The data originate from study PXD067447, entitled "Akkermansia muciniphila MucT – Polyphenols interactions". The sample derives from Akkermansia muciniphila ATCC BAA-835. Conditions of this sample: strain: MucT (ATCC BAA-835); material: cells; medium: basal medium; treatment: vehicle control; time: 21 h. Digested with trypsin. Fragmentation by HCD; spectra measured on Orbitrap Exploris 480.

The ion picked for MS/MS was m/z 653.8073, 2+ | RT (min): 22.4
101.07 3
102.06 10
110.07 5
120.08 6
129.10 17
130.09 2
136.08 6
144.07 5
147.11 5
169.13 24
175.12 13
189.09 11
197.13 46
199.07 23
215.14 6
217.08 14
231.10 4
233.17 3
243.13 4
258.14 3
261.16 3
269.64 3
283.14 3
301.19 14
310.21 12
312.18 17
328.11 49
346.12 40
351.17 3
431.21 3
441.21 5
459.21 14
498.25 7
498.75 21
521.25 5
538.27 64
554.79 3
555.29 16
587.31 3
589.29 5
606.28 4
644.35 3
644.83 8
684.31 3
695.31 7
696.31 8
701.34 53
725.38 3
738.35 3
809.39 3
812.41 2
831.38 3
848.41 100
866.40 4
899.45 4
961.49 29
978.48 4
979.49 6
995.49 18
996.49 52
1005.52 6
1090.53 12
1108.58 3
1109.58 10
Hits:
  DTEIFYPEHR (prob. 0.99)
Modified residues: none
Bond coverage: 8 of 9
Fragment ions:
175.12 y1
312.18 y2
538.27 y4
701.34 y5
351.17 y5^2
848.41 y6
961.49 y7
1090.53 y8
217.08 b2
346.12 b3
459.21 b4
606.28 b5
866.40 b7
521.25 y4-17
684.31 y5-17
831.38 y6-17
199.07 b2-18
328.11 b3-18
189.09 a2
431.21 a4
215.14 int EI-28
231.10 int TE
233.17 int IF-28
243.13 int EI
261.16 int IF
102.06 immonium E
110.07 immonium H
120.08 immonium F
136.08 immonium Y